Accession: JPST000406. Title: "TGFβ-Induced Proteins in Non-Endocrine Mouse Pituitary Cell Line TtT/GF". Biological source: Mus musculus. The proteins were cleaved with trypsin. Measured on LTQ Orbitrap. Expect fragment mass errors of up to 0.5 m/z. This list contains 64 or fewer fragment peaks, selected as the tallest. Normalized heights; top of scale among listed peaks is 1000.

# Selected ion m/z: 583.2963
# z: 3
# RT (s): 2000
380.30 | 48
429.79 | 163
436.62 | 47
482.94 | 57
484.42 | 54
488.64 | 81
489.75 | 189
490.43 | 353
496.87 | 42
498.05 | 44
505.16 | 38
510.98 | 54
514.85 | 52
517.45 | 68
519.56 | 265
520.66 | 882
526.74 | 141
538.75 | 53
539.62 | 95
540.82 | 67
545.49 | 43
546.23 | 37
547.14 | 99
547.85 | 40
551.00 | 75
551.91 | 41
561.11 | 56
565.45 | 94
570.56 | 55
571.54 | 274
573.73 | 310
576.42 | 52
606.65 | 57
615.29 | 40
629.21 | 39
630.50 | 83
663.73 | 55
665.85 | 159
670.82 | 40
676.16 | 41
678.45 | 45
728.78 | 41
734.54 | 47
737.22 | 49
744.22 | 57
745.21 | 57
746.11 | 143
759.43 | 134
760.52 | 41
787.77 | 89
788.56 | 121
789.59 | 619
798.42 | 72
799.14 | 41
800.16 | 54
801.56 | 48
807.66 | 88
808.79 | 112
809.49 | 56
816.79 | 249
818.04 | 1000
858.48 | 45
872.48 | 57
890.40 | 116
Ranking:
  IGSC[+57.0215]TQQDVELHVQK[+6.0201], 0.99
Chemical formula: C66[13C]6H120N22O26S | Monoisotopic mass: 1746.8666 Da | Intensity explained: 33% | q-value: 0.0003 | Species: Mus musculus | Precursor neutral mass: 1746.867 Da | Stretches of unproven order: T5-D8, H12-K15
Ions assigned: y4 517.45, y5 630.50, y6 759.43, y7 858.48, y7++ 429.79, y11++ 665.85, y12++ 746.11, y13++ 789.59, y14++ 818.04, b8 890.40, y6 13C 760.52